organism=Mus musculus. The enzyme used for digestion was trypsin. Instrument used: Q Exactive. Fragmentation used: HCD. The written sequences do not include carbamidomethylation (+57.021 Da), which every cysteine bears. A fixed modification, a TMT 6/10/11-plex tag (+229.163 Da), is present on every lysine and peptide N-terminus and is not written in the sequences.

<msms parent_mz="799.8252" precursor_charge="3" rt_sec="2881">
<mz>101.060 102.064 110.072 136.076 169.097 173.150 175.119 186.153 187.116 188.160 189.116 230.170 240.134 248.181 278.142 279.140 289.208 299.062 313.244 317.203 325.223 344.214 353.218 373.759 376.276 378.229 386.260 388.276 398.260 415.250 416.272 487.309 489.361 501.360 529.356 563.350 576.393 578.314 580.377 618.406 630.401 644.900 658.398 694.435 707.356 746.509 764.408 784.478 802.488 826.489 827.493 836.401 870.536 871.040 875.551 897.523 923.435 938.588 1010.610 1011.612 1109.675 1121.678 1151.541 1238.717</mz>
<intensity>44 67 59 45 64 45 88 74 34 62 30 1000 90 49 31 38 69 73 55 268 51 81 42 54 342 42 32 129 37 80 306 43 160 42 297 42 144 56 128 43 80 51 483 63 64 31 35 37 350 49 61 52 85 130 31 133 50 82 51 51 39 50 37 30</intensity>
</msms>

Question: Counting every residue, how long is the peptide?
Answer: Residue count: 16.

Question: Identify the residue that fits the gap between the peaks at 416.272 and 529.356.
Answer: The gap amounts to 113.084; the matching residue is leucine or isoleucine (L/I) at residue mass 113.084.

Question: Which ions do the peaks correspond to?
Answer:
230.170,whole tag
658.398,b_4
802.488,y_5
376.276,y_1
416.272,b_2
529.356,b_3
317.203,b_1
489.361,y_2
576.393,y_3
897.523,b_7
871.040,y_12^2 M+1
388.276,a_2
580.377,y_6^2
240.134,internal-PAA
870.536,y_12^2
344.214,y_4-18^2
630.401,a_4
289.208,a_1
169.097,internal-PA
694.435,y_8^2
1011.612,b_8 M+1
644.900,y_7^2
1010.610,b_8
826.489,b_6
487.309,internal-EK
501.360,a_3
353.218,y_4^2
1109.675,b_9
784.478,y_5-18
398.260,b_2-18
1238.717,b_10

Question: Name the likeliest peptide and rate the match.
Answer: SVLEPAAIVEKPESIK, probability 99%

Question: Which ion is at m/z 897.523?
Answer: The m/z 897.523 peak is b_7, meaning the first 7 residues (SVLEPAA), charge 1+.

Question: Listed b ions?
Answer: b1, b2, b3, b4, b6, b7, b8, b9 and b10.

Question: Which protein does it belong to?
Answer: Titin (Ttn, A2ASS6), residues 8469 to 8484.